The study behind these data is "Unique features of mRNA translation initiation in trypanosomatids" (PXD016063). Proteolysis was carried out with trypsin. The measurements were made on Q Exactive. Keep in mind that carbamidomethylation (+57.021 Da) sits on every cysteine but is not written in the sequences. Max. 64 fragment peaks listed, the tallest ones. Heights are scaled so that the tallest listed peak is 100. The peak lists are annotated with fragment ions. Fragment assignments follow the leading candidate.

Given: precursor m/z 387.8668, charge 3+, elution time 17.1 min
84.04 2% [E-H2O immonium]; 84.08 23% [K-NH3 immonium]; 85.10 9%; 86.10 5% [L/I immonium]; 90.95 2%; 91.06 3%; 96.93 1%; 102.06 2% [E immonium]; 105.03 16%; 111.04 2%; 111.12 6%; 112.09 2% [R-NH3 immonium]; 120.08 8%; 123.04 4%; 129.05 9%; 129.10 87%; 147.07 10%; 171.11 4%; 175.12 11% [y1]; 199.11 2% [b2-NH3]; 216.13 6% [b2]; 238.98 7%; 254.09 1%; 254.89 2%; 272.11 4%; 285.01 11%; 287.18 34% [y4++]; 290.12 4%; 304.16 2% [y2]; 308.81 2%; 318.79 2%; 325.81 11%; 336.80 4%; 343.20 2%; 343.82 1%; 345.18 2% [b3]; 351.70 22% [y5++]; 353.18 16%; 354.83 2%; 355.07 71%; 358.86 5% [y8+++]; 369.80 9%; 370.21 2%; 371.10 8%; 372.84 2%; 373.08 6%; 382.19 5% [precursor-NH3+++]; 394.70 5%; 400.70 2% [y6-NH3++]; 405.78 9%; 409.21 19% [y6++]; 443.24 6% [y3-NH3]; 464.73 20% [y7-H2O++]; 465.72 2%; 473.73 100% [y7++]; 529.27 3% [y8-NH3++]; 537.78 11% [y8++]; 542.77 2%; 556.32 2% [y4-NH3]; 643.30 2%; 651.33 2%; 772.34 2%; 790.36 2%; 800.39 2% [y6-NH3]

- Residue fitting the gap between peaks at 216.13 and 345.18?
  The gap is 129.05, which matches glutamate (E), residue mass 129.04.

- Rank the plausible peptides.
  SKEDEIRER
Confidence: almost certain, 99%